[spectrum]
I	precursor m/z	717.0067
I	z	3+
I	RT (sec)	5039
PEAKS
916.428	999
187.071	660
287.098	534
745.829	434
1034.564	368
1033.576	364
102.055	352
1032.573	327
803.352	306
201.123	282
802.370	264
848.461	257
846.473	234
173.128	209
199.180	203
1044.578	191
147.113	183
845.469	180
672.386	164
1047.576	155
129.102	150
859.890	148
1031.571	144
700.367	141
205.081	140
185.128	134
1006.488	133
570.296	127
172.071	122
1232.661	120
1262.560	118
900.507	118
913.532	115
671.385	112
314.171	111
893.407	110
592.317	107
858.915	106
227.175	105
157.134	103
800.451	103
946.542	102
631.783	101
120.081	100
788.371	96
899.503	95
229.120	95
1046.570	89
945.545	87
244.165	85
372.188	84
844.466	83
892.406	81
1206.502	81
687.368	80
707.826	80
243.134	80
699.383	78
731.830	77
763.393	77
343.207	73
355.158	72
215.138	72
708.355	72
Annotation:
205.081: y2 +EG
227.175: b2 +IL
1262.560: b11
631.783: b11(2+)
745.829: b13(2+) +PM
802.370: b14(2+) +L
858.915: b15(2+) +L
916.428: b16(2+) +D
187.071: y2-H2O
199.180: a2
570.296: int PMLLD
102.055: immonium E
Best candidate: ILNDAVHSDHC[Carbamidomethyl]PMLLDIEG [strong, 90%]
Mass error: +0.1 ppm | Bonds covered: 7 of 18

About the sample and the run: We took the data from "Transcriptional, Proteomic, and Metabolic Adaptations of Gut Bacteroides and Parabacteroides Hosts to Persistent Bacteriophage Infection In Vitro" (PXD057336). The digestion used trypsin. Data were collected with HCD fragmentation on Orbitrap Exploris 480.